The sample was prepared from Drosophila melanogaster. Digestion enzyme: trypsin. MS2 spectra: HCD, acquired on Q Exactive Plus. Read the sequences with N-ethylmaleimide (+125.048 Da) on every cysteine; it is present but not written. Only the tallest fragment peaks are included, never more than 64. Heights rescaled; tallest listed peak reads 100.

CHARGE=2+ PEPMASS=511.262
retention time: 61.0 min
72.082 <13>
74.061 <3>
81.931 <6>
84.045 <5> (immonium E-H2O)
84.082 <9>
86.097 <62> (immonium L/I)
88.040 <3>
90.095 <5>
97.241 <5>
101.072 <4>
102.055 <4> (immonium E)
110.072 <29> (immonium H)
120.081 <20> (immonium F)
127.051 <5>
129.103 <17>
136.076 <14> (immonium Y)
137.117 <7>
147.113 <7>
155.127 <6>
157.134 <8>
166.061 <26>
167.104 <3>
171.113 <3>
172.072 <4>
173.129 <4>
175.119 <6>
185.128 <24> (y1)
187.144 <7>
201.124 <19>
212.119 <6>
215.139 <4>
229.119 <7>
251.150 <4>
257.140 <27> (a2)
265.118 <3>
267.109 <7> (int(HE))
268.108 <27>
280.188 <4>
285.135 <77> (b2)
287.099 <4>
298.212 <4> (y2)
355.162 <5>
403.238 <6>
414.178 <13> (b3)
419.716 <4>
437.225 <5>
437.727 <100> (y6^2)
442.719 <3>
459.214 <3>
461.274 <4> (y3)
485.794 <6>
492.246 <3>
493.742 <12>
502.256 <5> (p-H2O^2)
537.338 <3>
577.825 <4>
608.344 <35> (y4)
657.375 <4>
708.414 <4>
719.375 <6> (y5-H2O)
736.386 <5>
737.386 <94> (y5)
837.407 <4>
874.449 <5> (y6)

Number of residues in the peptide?
Residues: 7.

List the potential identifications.
- FHEFYIR[+10.0083] (prob. 99%)

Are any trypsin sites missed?
None present.